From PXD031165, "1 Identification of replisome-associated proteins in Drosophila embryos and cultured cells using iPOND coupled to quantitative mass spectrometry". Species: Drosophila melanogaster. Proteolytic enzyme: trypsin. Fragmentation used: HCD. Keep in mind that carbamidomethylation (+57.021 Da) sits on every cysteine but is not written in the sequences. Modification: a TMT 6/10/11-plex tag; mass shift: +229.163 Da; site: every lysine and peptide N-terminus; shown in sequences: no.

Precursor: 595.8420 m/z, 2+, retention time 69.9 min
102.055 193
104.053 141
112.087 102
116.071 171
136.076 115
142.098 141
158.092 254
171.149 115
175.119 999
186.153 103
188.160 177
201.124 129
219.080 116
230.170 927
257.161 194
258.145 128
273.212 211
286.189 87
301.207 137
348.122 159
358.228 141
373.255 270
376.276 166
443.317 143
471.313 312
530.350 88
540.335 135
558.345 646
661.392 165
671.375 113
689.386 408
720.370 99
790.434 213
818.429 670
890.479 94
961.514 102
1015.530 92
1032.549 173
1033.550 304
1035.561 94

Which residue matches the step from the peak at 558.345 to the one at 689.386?
The step is 131.041; methionine (M) has residue mass 131.040 and matches it.

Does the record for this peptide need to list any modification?
Yes (deamidation on Q6).

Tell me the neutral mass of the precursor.
1189.669 Da, from (m/z − 1.00728) × 2.

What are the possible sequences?
* AGLSMQ[+0.9840]VVR | 99%

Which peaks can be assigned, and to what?
104.05 -> M immonium, 112.09 -> R-NH3 immonium, 158.09 -> y1-NH3, 175.12 -> y1, 201.12 -> internal LS, 219.08 -> internal SM, 230.17 -> tag ion, 257.16 -> y2-NH3, 258.15 -> internal GLS, 273.21 -> a1, 301.21 -> b1, 348.12 -> internal SMQ[+0.9840], 358.23 -> b2, 373.26 -> y3, 443.32 -> a3, 471.31 -> b3, 530.35 -> a4, 540.34 -> b4-H2O, 558.35 -> b4, 661.39 -> a5, 671.38 -> b5-H2O, 689.39 -> b5, 720.37 -> y6, 790.43 -> a6, 818.43 -> b6, 890.48 -> y8

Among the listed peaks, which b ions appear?
b1, b2, b3, b4, b5 and b6.

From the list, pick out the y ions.
y1, y3, y6 and y8.

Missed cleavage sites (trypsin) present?
None.

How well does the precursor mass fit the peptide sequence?
The deviation from the calculated m/z of 595.8419 is +0.2 ppm.